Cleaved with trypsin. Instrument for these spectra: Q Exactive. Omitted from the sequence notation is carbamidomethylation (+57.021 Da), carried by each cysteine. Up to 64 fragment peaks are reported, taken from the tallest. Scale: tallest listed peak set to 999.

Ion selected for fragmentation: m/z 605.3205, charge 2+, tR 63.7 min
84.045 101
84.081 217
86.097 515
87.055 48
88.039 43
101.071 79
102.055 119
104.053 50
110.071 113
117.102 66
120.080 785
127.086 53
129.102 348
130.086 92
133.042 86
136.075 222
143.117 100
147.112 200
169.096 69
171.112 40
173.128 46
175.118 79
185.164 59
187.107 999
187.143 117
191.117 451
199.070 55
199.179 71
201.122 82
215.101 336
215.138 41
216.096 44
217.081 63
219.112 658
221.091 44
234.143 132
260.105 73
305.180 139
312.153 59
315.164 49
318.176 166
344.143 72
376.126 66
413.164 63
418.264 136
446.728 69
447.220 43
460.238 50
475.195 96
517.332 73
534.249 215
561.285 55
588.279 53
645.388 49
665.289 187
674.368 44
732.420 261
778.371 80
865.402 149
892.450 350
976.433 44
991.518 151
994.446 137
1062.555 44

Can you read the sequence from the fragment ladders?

A precursor at m/z 605.3205 with charge 2+ means a neutral mass of 1208.626 Da.

With water plus a proton (19.018) as the starting point, the y ladder from the C-terminus reads:
y1 147.112: +128.094 = K
y2 234.143: +87.031 = S
y3 305.180: +71.037 = A
y4 418.264: +113.084 = L/I
y5 517.332: +99.068 = V
y6 645.388: +128.056 = Q
y7 732.420: +87.032 = S
y8 892.450: +160.030 = C(+57.02)
y9 991.518: +99.068 = V
y10 1062.555: +71.037 = A
Spacing between the final y ion and MH+: 147.08 = F

Stepping through the b ions from the N-terminus, beginning from a proton (1.007):
b2 219.112: +218.105 = tentatively A + F, order unknown
b3 318.176: +99.064 = V

Match = FAVCSQVLASK, mass (calc.) = 1208.622 Da. Note that the steps do not separate L from I.

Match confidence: high, 99%
Fragment matches:
84.05	imm. Q-NH3
84.08	imm. K-NH3
86.10	imm. L/I
101.07	imm. Q
120.08	imm. F
129.10	y1-H2O
130.09	y1-NH3
133.04	imm. C(cam)
143.12	internal AV-CO
147.11	y1
171.11	internal AV
191.12	a2
216.10	internal SQ
219.11	b2
234.14	y2
260.11	internal VC
305.18	y3
315.16	internal SQV
318.18	b3
376.13	internal CSQ
418.26	y4
446.73	y8^2
475.20	internal VCSQ
517.33	y5
645.39	y6
732.42	y7
892.45	y8
991.52	y9
1062.56	y10
Probably co-isolated: DVESLMSEGNK (2+, m/z 604.78): b2 215.10, b3 344.14, y4 447.22, y5 534.25, y6 665.29, y7 778.37, y8 865.40, y9 994.45